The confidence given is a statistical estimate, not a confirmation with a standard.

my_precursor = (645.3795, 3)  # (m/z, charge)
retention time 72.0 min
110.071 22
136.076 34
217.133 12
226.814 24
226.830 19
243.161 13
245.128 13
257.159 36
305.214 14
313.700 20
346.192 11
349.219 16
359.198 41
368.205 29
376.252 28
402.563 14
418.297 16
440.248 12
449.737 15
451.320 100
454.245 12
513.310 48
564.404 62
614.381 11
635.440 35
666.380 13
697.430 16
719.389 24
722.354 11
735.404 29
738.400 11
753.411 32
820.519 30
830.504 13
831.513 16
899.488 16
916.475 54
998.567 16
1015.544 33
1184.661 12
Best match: (tmtpro)-IM(ox)TSYVVGQALK(tmtpro) (confidence 99%)
PTMs: a TMTpro tag on the N-terminus, oxidation on M2 and a TMTpro tag on K12 | Calculated mass: 1933.1204 Da | Precursor mass error: -1.9 ppm | Matched intensity: 46% | Bonds covered: 9 of 11 | Measured neutral mass: 1933.117 Da | Residues the ladder does not order: M2-T3, G8-Q9
Fragment annotation: 451.320 = y1, 564.404 = y2, 916.475 = b5, 635.440 = y3, 136.076 = imm(Y), 1015.544 = b6, 753.411 = b4, 820.519 = y5, 735.404 = b4-H2O, 418.297 = b1, 305.214 = intact tag, 666.380 = b3

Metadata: Digest: trypsin. Instrument | Orbitrap Fusion Lumos.